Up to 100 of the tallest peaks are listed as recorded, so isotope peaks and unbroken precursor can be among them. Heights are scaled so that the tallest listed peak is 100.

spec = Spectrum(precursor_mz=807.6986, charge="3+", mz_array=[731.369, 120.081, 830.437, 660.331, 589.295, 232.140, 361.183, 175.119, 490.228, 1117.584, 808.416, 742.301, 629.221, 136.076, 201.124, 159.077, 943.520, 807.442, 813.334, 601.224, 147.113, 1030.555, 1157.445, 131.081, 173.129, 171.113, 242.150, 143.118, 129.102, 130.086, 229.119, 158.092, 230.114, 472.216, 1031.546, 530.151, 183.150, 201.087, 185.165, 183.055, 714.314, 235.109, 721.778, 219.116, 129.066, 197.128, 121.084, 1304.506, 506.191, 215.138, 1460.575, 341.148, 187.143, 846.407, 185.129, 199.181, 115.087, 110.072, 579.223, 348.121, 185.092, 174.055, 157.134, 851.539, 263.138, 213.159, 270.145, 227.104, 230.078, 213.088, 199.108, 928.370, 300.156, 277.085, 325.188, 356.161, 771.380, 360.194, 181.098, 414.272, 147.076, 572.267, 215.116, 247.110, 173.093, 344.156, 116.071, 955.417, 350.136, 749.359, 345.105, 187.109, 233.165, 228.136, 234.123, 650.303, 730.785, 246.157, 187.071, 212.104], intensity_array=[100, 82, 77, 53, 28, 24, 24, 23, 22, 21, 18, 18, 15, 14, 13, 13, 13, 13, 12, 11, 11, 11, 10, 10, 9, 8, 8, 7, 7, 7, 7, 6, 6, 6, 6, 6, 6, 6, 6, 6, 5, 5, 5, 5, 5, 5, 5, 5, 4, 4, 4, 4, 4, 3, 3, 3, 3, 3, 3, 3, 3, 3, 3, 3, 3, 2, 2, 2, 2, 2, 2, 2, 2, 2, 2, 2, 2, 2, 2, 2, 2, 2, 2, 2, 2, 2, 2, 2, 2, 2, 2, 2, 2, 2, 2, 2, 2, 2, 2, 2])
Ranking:
1) SAAEM[+15.9949]VLADDNFSSIVAAVEEGR + an aluminium ion in place of three protons (+23.958 Da) (site open), 90%
Fragment matches: 175.12 (y1); 232.14 (y2); 361.18 (y3); 181.10 (y3++); 490.23 (y4); 589.30 (y5); 660.33 (y6); 731.37 (y7); 830.44 (y8); 943.52 (y9); 1030.56 (y10); 1117.58 (y11); 159.08 (b2); 230.11 (b3); 530.15 (b5); 629.22 (b6); 742.30 (b7); 813.33 (b8); 928.37 (b9); 1157.45 (b11); 1304.51 (b12); 158.09 (y1-NH3); 215.12 (y2-NH3); 344.16 (y3-NH3); 472.22 (y4-H2O); 572.27 (y5-NH3); 212.10 (b3-H2O); 1460.58 (b14-H2O); 131.08 (a2); 601.22 (a6); 143.12 (internal VA-CO); 157.13 (internal LA-CO); 171.11 (internal VA); 173.13 (internal SI-CO); 185.13 (internal LA); 185.17 (internal VL-CO); 187.07 (internal AD); 201.12 (internal SI); 213.16 (internal VL); 219.12 (internal M[+15.9949]V-CO); 229.12 (internal VE); 230.08 (internal DN); 235.11 (internal FS); 242.15 (internal VAA); 247.11 (internal M[+15.9949]V); 300.16 (internal LAD); 345.11 (internal DDN); 360.19 (internal M[+15.9949]VL); 120.08 (imm(F)); 121.08 (imm(F) 13C)

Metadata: Species listed for the study: Spodoptera frugiperda and Trichoplusia ni. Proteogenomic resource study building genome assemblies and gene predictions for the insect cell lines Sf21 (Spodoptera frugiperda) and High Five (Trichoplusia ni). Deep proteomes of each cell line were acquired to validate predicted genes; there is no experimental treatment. Experimental condition: strain: Sf21; material: cells; extract: tryptic peptides, high pH reversed-phase prefractionated; method: MaxQuant Andromeda peak list, HCD FTMS. Digest: trypsin. Fragments with a clear isotope pattern were recalculated as singly charged ions.